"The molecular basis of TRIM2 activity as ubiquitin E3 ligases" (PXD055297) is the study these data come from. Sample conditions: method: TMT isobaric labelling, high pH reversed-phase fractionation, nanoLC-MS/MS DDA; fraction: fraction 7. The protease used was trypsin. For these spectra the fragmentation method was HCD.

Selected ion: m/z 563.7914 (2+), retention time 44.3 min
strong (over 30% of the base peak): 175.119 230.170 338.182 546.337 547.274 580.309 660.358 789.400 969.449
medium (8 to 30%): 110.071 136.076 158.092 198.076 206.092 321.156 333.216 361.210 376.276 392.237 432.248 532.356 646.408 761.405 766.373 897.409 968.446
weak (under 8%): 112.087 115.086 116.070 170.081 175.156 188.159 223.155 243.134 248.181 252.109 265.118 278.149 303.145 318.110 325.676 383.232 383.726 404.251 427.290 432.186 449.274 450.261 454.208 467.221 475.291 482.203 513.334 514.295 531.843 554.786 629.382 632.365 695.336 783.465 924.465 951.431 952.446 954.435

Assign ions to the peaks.
175.119: y1+; 338.182: y2+; 467.221: y3+; 580.309: y4+; 695.336: y5+; 766.373: y6+; 361.210: b1+; 432.248: b2+; 547.274: b3+; 660.358: b4+; 789.400: b5+; 158.092: y1-NH3+; 321.156: y2-NH3+; 333.216: a1+; 404.251: a2+; 632.365: a4+; 761.405: a5+; 554.786: precursor-H2O++; 243.134: internal IE; 112.087: immonium R-NH3; 136.076: immonium Y; 230.170: cleaved tag

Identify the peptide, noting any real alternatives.
[TMT6plex]-MADIEYR
Confidence: 99%

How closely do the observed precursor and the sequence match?
Error in ppm: -0.8 (calculated m/z 563.7918).

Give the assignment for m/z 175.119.
The peak at m/z 175.119 is the ion y1+, which here means the last residue (R), charge 1+.